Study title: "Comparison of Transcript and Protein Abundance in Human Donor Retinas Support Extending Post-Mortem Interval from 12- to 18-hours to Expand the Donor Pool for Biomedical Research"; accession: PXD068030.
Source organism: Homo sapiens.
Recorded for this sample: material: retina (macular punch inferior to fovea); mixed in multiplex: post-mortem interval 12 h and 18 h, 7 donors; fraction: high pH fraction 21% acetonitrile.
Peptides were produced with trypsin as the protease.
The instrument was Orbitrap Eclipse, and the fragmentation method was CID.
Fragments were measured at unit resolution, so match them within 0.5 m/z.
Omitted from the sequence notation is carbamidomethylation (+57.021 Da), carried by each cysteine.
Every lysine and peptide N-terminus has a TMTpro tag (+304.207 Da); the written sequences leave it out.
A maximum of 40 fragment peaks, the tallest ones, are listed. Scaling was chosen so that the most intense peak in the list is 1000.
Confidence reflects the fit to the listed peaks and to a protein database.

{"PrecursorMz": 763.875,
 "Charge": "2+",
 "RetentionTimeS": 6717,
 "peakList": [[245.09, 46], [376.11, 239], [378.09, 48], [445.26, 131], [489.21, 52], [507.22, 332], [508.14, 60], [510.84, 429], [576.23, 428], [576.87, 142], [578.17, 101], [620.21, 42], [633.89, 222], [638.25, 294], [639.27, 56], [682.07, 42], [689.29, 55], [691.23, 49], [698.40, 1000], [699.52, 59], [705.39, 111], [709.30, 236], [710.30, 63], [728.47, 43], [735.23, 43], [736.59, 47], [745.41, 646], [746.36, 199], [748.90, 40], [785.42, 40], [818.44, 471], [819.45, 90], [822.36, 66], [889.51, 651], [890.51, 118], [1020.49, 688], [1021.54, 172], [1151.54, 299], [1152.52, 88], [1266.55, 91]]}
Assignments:
376.11,y3
489.21,y4-H2O
507.22,y4
508.14,y4 iso1
620.21,y5-H2O
638.25,y5
639.27,y5 iso1
691.23,y6-H2O
705.39,b4
709.30,y6
710.30,y6 iso1
818.44,b5
819.45,b5 iso1
822.36,y7
889.51,b6
890.51,b6 iso1
1020.49,b7
1021.54,b7 iso1
1151.54,b8
1152.52,b8 iso1
1266.55,b9
First choice: GDDLLAMMDEL (firm, 99%)
Mods: only the fixed ones
Formula: C58[13C]7H108N12[15N]2O23S2
Calculated monoisotopic mass: 1525.7329 Da
Cleavages seen: 6 of 10
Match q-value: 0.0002
Taxon: Homo sapiens
Residues whose order the peaks leave open: G1-L4, E10-L11